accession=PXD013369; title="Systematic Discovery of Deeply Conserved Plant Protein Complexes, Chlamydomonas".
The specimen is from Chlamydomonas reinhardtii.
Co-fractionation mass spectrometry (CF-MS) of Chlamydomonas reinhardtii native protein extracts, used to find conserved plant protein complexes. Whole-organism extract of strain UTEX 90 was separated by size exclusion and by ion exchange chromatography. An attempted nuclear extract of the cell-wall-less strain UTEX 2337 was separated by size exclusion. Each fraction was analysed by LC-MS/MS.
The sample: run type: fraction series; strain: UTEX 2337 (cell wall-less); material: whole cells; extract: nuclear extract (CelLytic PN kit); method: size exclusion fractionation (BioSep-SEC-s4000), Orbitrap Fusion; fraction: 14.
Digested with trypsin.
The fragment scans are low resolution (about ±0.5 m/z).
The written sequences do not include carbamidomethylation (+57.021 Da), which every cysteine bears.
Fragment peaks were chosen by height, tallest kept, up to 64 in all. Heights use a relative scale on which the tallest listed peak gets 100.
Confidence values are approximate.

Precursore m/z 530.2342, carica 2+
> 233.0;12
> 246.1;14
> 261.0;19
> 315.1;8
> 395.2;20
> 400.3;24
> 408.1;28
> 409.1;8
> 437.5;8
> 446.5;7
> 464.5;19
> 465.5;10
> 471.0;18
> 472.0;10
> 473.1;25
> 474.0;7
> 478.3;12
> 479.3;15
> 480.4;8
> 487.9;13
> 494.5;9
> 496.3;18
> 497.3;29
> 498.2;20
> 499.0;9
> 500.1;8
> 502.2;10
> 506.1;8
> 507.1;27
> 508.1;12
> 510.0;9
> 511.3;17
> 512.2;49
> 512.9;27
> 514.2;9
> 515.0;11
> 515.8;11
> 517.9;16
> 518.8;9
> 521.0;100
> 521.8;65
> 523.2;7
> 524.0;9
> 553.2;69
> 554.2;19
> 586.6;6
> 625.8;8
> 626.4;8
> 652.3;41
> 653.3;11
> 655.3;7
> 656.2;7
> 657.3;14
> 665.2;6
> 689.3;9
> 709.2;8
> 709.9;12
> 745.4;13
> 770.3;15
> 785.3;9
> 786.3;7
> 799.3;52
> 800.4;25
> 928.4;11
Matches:
#1 MEM[Oxidation]VGTGYR (0.99)
Intensity explained: 44%
Cleavages seen: 6 of 8
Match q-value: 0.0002
Source protein: Large ribosomal subunit protein uL6 alpha-beta domain-containing protein (CHLRE_09g415950v5, A8J503)
Position in protein: 112-120
Protein's organism: Chlamydomonas reinhardtii
Neutral mass: 1058.454 Da
Order not shown by the fragments: G7-R9
Fragment ions: 521.0: precursor-H2O++; 553.2: y5+; 799.3: y7+; 652.3: y6+; 408.1: b3+; 507.1: b4+; 800.4: y7+ isotope; 400.3: y7++; 395.2: y3+; 261.0: b2+; 554.2: y5+ isotope; 496.3: y4+; 508.1: b4+ isotope; 233.0: a2+; 928.4: y8+; 653.3: y6+ isotope; 409.1: b3+ isotope; 665.2: b6+